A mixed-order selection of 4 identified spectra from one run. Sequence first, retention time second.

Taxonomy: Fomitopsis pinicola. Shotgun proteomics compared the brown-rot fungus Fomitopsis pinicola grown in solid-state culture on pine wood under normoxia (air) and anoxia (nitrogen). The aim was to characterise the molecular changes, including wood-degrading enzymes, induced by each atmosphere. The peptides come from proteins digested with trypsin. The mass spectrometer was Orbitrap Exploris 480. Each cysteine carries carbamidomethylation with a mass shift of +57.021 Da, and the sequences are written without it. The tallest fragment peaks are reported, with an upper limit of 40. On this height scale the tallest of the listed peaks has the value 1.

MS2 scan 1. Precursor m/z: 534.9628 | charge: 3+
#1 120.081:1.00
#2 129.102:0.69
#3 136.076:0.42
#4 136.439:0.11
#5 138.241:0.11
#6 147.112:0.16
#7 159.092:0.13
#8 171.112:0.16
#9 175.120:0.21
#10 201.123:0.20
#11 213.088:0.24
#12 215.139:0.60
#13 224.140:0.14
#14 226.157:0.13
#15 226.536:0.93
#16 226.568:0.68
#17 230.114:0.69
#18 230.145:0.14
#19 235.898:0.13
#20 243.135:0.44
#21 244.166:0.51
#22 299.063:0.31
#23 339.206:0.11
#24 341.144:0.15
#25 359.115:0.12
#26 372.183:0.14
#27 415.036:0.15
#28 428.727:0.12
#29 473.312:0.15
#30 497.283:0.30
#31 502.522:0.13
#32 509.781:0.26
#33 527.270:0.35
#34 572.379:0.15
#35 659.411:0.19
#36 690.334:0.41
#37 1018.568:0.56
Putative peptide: LETQLPDFSVTKPK
Confidence in the match: 99%
Runners-up: nothing close
What each peak is: 120.08 = immonium F; 129.10 = y1-H2O; 147.11 = y1; 215.14 = a2; 226.16 = y2-H2O; 243.14 = b2; 244.17 = y2; 339.21 = internal QLP; 473.31 = y4; 509.78 = y9++; 572.38 = y5; 659.41 = y6; 1018.57 = y9
Recorded at 54.0 min

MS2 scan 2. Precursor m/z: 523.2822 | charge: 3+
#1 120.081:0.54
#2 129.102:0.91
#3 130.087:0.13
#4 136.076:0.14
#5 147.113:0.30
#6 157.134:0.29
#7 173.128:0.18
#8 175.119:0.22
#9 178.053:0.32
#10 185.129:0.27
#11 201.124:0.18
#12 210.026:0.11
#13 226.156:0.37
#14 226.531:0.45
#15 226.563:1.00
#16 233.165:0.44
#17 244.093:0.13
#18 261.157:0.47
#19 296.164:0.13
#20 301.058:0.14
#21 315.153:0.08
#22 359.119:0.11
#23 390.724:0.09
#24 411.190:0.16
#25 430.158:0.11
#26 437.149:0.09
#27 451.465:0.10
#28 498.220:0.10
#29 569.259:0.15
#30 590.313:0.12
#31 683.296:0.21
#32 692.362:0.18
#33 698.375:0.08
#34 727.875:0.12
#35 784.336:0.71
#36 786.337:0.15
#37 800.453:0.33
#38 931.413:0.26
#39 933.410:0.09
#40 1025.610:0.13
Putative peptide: IAAGDDPKPITLDNK
Confidence in the match: 99%
Runners-up: nothing close
What each peak is: 129.10 = y1-H2O; 130.09 = y1-NH3; 147.11 = y1; 157.13 = a2; 185.13 = b2; 244.09 = internal AGD; 261.16 = y2; 359.12 = internal AGDD; 590.31 = y5; 692.36 = y13++; 727.88 = y14++; 800.45 = y7; 1025.61 = y9
Recorded at 30.5 min

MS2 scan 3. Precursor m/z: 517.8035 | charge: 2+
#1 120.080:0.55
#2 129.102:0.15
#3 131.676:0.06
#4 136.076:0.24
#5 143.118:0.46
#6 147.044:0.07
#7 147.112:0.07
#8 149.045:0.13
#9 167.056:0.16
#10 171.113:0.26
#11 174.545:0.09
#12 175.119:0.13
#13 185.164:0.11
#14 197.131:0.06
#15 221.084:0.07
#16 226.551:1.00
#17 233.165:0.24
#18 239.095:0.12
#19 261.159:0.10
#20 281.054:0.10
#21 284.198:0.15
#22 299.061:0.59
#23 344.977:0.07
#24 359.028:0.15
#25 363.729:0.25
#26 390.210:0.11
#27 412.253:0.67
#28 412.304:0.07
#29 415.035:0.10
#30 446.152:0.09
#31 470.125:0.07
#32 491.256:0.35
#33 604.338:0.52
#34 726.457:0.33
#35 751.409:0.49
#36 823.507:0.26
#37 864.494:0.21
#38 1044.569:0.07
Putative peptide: GILFLTTNR
Confidence in the match: 99%
Runners-up: nothing close
What each peak is: 120.08 = immonium F; 143.12 = a2; 171.11 = b2; 175.12 = y1; 284.20 = b3; 390.21 = y3; 491.26 = y4; 604.34 = y5; 751.41 = y6; 864.49 = y7
Recorded at 66.6 min

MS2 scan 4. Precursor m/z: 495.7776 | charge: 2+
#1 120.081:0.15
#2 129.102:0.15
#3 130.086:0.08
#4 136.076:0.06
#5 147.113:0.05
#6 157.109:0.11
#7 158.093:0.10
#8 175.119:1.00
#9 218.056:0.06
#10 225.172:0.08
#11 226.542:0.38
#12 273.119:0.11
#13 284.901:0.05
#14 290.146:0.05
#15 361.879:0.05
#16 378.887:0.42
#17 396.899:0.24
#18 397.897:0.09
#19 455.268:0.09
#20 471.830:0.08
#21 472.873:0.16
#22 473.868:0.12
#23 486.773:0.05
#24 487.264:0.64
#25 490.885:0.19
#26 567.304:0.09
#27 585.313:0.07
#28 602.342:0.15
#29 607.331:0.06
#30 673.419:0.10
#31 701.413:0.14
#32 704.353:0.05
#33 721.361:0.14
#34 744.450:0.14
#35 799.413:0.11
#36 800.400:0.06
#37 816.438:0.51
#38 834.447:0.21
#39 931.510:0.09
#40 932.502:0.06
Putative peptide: RLNAFVDR
Confidence in the match: 99%
Runners-up: nothing close
What each peak is: 120.08 = immonium F; 157.11 = y1-H2O; 158.09 = y1-NH3; 175.12 = y1; 273.12 = y2-NH3; 290.15 = y2; 455.27 = b4; 486.77 = p-H2O++; 487.26 = p-NH3++; 585.31 = b5-NH3; 602.34 = b5; 673.42 = a6; 701.41 = b6; 721.36 = y6; 799.41 = b7-NH3; 816.44 = b7; 834.45 = y7
Recorded at 22.6 min